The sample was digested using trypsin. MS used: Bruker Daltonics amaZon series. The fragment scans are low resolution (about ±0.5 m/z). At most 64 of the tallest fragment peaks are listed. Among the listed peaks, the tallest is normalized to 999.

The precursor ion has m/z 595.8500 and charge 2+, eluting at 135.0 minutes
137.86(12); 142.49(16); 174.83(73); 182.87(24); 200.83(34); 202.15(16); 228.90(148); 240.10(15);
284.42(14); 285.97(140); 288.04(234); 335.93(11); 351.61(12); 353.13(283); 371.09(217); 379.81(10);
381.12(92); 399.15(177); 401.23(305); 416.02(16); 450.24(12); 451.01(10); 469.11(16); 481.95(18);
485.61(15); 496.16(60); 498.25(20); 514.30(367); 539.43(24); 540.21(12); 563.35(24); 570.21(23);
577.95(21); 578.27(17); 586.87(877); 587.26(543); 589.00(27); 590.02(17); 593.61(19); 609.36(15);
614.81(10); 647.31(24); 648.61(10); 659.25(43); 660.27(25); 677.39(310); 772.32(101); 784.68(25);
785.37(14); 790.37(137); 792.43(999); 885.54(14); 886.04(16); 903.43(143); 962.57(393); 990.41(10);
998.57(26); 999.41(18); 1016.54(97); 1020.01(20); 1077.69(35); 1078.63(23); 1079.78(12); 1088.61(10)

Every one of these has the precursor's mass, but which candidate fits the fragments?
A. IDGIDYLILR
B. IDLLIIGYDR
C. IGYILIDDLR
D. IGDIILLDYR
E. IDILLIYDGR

A, IDGIDYLILR.

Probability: 99%
Ion assignments: 228.90 [b2], 285.97 [b3], 288.04 [y2], 371.09 [a4], 381.12 [b4-H2O], 399.15 [b4], 401.23 [y3], 496.16 [b5-H2O], 514.30 [y4], 539.43 [y9 2+], 586.87 [prec-H2O 2+], 659.25 [b6-H2O], 677.39 [y5], 772.32 [b7-H2O], 790.37 [b7], 792.43 [y6], 903.43 [b8], 962.57 [y8], 998.57 [b9-H2O], 999.41 [b9-H2O 13C], 1016.54 [b9], 1077.69 [y9], 1078.63 [y9 13C]